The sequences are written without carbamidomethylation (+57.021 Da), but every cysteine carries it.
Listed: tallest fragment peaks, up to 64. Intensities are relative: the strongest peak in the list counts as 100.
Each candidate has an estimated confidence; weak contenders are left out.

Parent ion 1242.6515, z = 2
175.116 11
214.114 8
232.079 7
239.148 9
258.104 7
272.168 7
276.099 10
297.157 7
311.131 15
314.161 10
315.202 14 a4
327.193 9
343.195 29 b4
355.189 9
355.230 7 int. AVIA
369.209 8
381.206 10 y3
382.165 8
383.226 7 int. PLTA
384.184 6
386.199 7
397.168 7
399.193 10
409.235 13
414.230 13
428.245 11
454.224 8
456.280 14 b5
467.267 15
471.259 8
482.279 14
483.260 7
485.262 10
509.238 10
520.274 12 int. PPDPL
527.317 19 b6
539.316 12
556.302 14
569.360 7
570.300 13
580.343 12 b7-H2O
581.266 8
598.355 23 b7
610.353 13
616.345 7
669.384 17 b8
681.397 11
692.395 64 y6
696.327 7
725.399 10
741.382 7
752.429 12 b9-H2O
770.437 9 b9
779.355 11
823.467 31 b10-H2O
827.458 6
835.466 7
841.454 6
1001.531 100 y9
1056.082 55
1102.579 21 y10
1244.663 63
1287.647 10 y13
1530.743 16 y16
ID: ATAVIAAATALGGEGGATPPDPLTAYK (confidence 0.90)
Mods: none | Precursor error: -0.9 ppm | Bond coverage: 12 of 26 | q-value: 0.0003 | Organism: Pseudomonas phage

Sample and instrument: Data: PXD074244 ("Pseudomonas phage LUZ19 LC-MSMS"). The origin of the sample is Pseudomonas phage LUZ19. The peptides come from proteins digested with trypsin. Measurements were performed with impact II as the instrument.